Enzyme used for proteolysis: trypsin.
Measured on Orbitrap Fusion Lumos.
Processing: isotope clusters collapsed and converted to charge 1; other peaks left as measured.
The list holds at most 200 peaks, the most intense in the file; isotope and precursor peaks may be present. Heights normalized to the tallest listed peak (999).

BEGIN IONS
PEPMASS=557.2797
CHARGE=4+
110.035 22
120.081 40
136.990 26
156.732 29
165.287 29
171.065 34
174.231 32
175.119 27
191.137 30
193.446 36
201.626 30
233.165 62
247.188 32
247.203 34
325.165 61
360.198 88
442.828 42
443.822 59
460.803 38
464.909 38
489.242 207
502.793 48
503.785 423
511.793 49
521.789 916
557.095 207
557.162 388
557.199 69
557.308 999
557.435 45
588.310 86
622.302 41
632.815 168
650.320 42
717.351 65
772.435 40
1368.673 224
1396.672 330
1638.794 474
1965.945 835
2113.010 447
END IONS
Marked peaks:
120.08  imm. F
175.12  y1
233.17  a2
360.20  y3
489.24  y4
588.31  y5
717.35  y6
1368.67  a13
1396.67  b13
1638.79  b15
1965.95  y18
2113.01  y19
Best hit: IFTEDGVSIPVTVIEVEANR + a calcium ion in place of two protons (+37.947 Da) (site open)
Match confidence: toss-up